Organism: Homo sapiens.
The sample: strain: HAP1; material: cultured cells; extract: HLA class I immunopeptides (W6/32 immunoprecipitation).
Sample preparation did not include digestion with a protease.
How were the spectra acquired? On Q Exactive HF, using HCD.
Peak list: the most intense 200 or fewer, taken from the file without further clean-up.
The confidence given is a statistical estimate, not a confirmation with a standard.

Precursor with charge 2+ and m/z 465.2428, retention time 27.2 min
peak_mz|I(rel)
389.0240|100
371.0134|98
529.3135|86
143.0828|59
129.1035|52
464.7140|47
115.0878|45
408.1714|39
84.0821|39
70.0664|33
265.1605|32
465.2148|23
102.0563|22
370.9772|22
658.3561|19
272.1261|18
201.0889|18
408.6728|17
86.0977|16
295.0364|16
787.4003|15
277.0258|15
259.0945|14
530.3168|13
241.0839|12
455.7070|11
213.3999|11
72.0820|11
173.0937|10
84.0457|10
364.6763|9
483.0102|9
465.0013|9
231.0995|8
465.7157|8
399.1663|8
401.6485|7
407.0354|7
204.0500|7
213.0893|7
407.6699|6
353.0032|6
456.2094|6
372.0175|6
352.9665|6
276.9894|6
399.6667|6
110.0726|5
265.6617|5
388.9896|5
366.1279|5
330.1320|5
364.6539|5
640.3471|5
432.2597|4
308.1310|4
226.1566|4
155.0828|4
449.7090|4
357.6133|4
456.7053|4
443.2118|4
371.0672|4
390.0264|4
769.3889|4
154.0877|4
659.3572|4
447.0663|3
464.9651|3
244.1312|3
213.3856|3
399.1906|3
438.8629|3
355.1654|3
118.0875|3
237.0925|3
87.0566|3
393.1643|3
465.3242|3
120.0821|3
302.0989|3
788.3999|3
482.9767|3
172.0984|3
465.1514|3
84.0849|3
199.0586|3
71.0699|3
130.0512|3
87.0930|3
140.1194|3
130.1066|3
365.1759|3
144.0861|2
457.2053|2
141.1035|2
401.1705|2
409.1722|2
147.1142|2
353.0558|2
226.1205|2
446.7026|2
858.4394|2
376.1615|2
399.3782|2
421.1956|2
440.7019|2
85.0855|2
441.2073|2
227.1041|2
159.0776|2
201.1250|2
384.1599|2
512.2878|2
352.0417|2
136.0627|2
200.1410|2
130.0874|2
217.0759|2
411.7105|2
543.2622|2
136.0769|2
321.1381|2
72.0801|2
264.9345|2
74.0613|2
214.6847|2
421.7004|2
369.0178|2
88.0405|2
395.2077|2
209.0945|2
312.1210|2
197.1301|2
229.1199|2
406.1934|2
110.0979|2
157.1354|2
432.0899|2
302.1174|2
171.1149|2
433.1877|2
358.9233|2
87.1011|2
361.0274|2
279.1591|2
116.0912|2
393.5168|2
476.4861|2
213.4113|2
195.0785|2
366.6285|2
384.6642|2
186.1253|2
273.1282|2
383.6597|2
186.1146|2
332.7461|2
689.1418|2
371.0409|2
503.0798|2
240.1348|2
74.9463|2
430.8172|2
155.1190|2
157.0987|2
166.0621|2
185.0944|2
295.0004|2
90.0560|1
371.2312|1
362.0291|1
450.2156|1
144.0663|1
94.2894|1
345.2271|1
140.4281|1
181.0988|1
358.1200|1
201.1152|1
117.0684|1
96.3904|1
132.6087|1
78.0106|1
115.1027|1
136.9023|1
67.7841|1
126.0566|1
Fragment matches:
118.09 y1+ +V
345.23 y3+ +RA
432.26 y4+ +S
529.31 y5+ +P
265.16 y5++
658.36 y6+ +E
787.40 y7+ +E
858.44 y8+ +A
143.08 b2+ +AA
272.13 b3+ +E
401.17 b4+ +E
171.11 y2-H2O+
512.29 y5-NH3+
640.35 y6-H2O+
769.39 y7-H2O+
115.09 a2+
244.13 a3+
312.12 internal AEE-H2O
330.13 internal AEE
70.07 imm. P
72.08 imm. V
84.05 imm. E-H2O
102.06 imm. E
71.07 imm. P isotope
116.09 a2+ isotope
144.09 b2+ isotope
265.66 y5++ isotope
273.13 b3+ isotope
530.32 y5+ isotope
659.36 y6+ isotope
788.40 y7+ isotope
Likeliest peptide: AAEEPSRAV 99%
Elemental formula: C38H64N12O15 | Error: +10.4 ppm | Share of listed intensity explained: 30% | Backbone bonds with an ion: 7 of 8 | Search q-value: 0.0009 | From protein: Microtubule-associated protein 1B (MAP1B, P46821) | Measured neutral mass: 928.471 Da | Order not fixed by the main ion series: R7-A8